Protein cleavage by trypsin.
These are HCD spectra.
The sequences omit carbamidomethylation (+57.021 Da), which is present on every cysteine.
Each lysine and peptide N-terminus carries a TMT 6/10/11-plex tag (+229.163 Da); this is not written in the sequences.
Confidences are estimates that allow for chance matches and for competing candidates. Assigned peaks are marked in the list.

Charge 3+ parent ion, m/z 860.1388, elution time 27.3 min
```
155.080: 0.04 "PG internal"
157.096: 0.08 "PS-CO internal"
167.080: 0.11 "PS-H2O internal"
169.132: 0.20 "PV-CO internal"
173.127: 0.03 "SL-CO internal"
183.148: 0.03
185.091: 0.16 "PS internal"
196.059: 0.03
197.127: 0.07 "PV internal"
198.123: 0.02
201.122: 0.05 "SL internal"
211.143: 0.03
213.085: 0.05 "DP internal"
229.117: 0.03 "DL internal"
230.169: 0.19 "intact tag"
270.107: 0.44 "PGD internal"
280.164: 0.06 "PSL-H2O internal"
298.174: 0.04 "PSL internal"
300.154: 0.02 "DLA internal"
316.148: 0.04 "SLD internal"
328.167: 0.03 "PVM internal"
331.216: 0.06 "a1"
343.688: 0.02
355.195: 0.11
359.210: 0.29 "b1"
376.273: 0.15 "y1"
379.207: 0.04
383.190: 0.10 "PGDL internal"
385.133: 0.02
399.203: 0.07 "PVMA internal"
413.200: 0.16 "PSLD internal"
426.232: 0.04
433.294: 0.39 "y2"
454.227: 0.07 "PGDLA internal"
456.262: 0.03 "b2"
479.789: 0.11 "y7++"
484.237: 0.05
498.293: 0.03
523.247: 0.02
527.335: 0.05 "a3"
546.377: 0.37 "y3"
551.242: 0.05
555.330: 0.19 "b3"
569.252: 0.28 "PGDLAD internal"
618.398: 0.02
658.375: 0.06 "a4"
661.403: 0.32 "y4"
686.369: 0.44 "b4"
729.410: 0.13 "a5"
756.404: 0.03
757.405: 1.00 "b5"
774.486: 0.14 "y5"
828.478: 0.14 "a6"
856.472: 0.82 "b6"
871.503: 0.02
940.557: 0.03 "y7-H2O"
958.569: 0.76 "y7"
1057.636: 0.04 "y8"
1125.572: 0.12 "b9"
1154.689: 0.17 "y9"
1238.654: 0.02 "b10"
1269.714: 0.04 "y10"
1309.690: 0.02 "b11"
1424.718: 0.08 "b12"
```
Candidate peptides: {"EPVMAVPGDLADPVPSLDLGK": 0.99}
Modifications: only the fixed ones
Chemical formula: C110[13C]8H194N24[15N]2O35S
Theoretical neutral mass: 2577.4130 Da
Matched intensity: 94%
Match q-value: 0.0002
Order not shown by the fragments: P7-D9, P15-S16